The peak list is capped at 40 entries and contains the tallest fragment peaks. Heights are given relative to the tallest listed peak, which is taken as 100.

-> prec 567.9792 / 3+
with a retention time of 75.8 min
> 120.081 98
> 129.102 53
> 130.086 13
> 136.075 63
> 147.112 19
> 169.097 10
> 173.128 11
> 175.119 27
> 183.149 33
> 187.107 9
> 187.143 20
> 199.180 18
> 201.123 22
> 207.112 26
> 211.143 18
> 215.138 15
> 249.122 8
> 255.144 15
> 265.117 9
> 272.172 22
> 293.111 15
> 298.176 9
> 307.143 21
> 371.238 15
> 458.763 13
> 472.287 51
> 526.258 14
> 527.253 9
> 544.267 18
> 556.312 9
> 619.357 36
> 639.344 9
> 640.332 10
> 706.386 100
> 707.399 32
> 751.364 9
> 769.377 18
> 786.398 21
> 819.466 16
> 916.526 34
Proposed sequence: LTNNTIEPLSFTVPR (99%)
Mods: none
Chemical formula: C76H124N20O24
Monoisotopic mass: 1700.9097 Da
Intensity explained: 68%
Bond coverage: 10 of 14
Measured neutral mass: 1700.916 Da
Peaks accounted for:
> 120.081 98 = immonium F
> 129.102 53 = none
> 130.086 13 = none
> 136.075 63 = none
> 147.112 19 = none
> 169.097 10 = none
> 173.128 11 = LS-CO internal
> 175.119 27 = y1
> 183.149 33 = PL-CO internal
> 187.107 9 = none
> 187.143 20 = a2
> 199.180 18 = none
> 201.123 22 = LS internal
> 207.112 26 = none
> 211.143 18 = PL internal
> 215.138 15 = b2
> 249.122 8 = FT internal
> 255.144 15 = y2-NH3
> 265.117 9 = none
> 272.172 22 = y2
> 293.111 15 = none
> 298.176 9 = PLS internal
> 307.143 21 = none
> 371.238 15 = y3
> 458.763 13 = y8 2+
> 472.287 51 = y4
> 526.258 14 = b5-H2O
> 527.253 9 = b5-NH3
> 544.267 18 = b5
> 556.312 9 = none
> 619.357 36 = y5
> 639.344 9 = b6-H2O
> 640.332 10 = b6-NH3
> 706.386 100 = y6
> 707.399 32 = none
> 751.364 9 = none
> 769.377 18 = b7-NH3
> 786.398 21 = b7
> 819.466 16 = y7
> 916.526 34 = y8

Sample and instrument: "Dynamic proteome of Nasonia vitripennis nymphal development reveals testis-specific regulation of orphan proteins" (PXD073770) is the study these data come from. Species: Nasonia vitripennis. The peptides come from proteins digested with trypsin. Spectra from Q Exactive HF.